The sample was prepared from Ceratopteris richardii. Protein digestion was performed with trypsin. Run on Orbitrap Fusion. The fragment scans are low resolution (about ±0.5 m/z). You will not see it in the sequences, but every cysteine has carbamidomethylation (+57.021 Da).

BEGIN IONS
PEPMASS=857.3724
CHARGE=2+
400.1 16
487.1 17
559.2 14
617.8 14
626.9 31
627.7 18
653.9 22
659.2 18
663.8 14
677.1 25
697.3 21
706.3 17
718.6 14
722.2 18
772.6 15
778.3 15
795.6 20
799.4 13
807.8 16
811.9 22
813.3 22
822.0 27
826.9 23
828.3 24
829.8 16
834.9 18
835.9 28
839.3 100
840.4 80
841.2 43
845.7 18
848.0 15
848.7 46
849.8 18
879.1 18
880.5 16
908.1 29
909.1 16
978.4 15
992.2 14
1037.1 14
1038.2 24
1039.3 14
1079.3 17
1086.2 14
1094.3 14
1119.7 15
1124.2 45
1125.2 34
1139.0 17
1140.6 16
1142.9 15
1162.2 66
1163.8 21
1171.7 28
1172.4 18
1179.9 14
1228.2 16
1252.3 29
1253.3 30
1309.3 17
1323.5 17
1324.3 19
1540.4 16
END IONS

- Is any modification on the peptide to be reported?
  No, nothing to report.

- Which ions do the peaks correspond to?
  559.2 y5 | 722.2 y6 | 908.1 y8 | 1037.1 y9 | 1124.2 y10 | 1252.3 y11 | 626.9 y11++ | 1323.5 y12 | 677.1 b7 | 992.2 b10 | 909.1 y8 13C | 1125.2 y10 13C

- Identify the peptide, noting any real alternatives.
  DGMSAQSEGEYAEALR 0.99

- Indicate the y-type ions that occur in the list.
  y5, y6, y8, y9, y10, y11 and y12.